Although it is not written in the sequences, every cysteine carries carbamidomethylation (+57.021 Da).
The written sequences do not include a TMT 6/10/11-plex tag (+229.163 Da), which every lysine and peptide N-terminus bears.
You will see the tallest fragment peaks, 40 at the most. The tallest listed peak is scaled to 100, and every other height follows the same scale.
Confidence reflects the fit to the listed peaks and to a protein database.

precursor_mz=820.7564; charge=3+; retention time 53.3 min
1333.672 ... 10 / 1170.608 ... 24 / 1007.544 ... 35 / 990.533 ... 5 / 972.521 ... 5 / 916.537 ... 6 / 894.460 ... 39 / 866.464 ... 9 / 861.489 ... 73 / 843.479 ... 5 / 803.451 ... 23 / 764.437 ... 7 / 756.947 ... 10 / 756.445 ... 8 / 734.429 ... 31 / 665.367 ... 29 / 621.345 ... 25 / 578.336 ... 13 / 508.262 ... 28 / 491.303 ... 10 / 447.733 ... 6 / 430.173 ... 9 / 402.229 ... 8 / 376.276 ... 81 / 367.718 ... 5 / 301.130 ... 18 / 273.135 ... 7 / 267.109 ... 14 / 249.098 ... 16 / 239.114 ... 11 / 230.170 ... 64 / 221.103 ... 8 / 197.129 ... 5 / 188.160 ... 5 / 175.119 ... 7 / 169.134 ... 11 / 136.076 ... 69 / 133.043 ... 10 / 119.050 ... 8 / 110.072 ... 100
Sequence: YDLLCLYYHEPVSSDK
Estimated confidence: 99%
Modifications: only the fixed ones; Chemical formula: C107[13C]8H172N22[15N]2O33S; Calculated mass: 2459.2448 Da; Intensity explained: 89%; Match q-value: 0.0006; Protein: Calsequestrin-2 (Casq2, O09161); Residues: 49-64; Measured neutral mass: 2459.247 Da; Order taken from the database: Y1-D2
Fragment assignments: Imm-H (110.072), y1+ (376.276), y6+ (861.489), Imm-Y (136.076), whole tag (230.170), b5+ (894.460), b6+ (1007.544), b4+ (734.429), y4+ (665.367), b2+ (508.262), b3+ (621.345), b7+ (1170.608), internal-YH (301.130), internal-HE-H2O (249.098), internal-HE (267.109), y3+ (578.336), internal-PV-CO (169.134), internal-HE-CO (239.114), b8+ (1333.672), Imm-C(cam) (133.043), y2+ (491.303), internal-YHE (430.173), a5+ (866.464), internal-YH-CO (273.135), y5+ (764.437), y7-H2O+ (972.521), internal-PV (197.129), y7+ (990.533), y6-H2O+ (843.479)

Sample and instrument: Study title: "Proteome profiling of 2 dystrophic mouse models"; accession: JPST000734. Taxonomy: Mus musculus. Sample details: strain: C57BL/6 background; material: tibialis anterior muscle; health: mixed: healthy and Duchenne muscular dystrophy models; time: 16 weeks of age; multiplexed genotypes: wild type, mdx, mdx52 (3 mice each); fraction: IEF fraction 48. Proteins were cut into peptides with trypsin. Spectra were acquired by HCD fragmentation; the instrument was Q Exactive.